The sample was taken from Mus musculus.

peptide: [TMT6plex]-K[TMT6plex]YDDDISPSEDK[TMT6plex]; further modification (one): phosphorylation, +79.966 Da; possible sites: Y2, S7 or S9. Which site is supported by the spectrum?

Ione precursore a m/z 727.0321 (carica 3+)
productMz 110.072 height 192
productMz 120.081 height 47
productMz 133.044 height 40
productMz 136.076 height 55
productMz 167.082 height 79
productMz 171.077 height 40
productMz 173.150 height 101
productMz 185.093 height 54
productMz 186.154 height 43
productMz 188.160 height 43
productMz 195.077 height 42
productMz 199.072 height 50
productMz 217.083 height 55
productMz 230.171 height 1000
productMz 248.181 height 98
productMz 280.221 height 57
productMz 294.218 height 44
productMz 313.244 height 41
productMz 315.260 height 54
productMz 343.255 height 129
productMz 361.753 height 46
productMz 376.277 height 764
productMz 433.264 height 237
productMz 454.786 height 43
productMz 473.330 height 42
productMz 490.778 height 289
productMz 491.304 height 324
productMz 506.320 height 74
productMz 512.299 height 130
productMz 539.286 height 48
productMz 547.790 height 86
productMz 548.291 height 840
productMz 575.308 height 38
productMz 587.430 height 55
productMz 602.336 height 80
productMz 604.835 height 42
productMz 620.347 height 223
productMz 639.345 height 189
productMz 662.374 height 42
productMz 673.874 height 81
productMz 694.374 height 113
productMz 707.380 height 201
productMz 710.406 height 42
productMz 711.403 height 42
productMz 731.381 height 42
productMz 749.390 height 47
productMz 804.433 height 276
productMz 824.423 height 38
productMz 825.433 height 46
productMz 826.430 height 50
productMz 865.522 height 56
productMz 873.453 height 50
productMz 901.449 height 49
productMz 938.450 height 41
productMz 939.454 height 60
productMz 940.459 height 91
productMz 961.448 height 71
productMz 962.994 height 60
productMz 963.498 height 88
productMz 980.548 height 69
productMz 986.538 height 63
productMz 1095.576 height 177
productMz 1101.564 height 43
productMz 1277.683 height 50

The modified residue is S7: [TMT6plex]-K[TMT6plex]YDDDIS[Phospho]PSEDK[TMT6plex]. Ion(s) y4 at 707.380 and y5 at 804.433: match for S7, no match for S9. Fits S7, not Y2: b3++ at 433.264, b4++ at 490.778 and b5++ at 548.291.

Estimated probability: 0.99
Fragment ions: y1 = 376.277, y2 = 491.304, y3 = 620.347, y4 = 707.380, y5 = 804.433, b1 = 587.430, b1++ = 294.218, b3 = 865.522, b3++ = 433.264, b4 = 980.548, b4++ = 490.778, b5 = 1095.576, b5++ = 548.291, b6++ = 604.835, y3-H2O = 602.336, y6-H3PO4 = 873.453, y7-H3PO4 = 986.538, y8-H3PO4 = 1101.564, b5-H2O++ = 539.286, b7-H3PO4 = 1277.683, b7-H3PO4++ = 639.345, b9-H3PO4++ = 731.381, precursor-H3PO4+++ = 694.374, internal PS-H2O = 167.082, internal PS = 185.093, internal SE-H2O = 199.072, internal SE = 217.083, Imm-Y = 136.076, whole tag = 230.171